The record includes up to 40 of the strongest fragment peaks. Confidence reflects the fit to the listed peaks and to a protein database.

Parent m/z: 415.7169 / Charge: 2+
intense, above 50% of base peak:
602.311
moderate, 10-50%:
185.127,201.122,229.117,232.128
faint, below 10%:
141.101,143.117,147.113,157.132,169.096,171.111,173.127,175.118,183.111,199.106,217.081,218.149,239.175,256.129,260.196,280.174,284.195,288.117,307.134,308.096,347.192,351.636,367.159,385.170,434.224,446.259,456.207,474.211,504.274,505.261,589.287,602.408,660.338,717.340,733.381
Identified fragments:
m/z 602.311: y6
m/z 201.122: a2
m/z 229.117: b2
m/z 505.261: y5
m/z 434.224: y4
m/z 717.340: y7
m/z 147.113: y1
m/z 218.149: y2
m/z 385.170: int. PASE
m/z 456.207: int. PASEA
m/z 169.096: int. PA
m/z 141.101: int. PA-CO
m/z 256.129: int. PAS
m/z 347.192: y3
m/z 288.117: int. ASE
m/z 217.081: int. SE
Proposed peptide: IDPASEAK
ID confidence: firm
Modified residues: none
Theoretical neutral mass: 829.4181 Da
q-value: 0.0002
Protein match: Forkhead box protein K1 (FOXK1, P85037)
Protein positions: 381-388
Precursor neutral mass: 829.419 Da
Residues the ladder does not order: none

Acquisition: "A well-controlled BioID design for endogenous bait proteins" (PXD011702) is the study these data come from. Material from Homo sapiens was analysed. Conditions of this sample: strain: HCT116; material: cells; treatment: doxorubicin and biotin; dose: doxorubicin 1 µM; biotin 50 µM; time: 24 h; medium: McCoy's 5A with dialyzed FBS; extract: streptavidin enrichment of biotinylated proteins. The proteins had been digested by trypsin. Instrument = Q Exactive. Fragment peaks have been charge-reduced to 1+ wherever their charge could be determined.